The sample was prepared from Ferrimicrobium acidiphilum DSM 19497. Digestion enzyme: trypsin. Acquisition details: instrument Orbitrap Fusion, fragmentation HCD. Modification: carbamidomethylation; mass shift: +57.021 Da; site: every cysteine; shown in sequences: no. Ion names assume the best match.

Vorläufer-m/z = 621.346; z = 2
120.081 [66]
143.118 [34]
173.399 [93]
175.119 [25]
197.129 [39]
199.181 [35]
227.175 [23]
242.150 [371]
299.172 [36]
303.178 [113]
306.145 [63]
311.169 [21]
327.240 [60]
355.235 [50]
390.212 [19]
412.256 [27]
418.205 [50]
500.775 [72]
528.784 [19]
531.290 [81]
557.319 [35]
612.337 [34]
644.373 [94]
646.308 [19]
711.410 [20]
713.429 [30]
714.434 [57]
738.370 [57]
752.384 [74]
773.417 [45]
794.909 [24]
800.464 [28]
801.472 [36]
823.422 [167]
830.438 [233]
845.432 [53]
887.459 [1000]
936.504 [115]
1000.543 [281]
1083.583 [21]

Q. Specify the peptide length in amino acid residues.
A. 12 amino acid residues.

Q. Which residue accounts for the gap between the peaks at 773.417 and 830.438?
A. Subtraction gives 57.021, which matches the residue mass of glycine (G) (57.021).

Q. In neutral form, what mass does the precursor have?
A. Take the m/z, subtract 1.00728, multiply what remains by 2, and you get 1240.677 Da.

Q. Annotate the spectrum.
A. 887.459 [y8] | 242.150 [b3] | 1000.543 [y9] | 830.438 [y7] | 303.178 [y2] | 644.373 [y5] | 531.290 [y4] | 500.775 [y9(2+)] | 327.240 [a4] | 418.205 [y3] | 355.235 [b4] | 773.417 [y6] | 199.181 [int(LL-CO)] | 557.319 [y10(2+)] | 612.337 [precursor-H2O(2+)] | 412.256 [b5] | 175.119 [y1] | 227.175 [int(LL)] | 711.410 [b8]

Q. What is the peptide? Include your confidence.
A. GALLGGQ(deam)LLDQR (very strong, 99%)

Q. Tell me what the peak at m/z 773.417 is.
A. Assignment for m/z 773.417: y6, i.e. the last 6 residues (QLLDQR), charge 1+.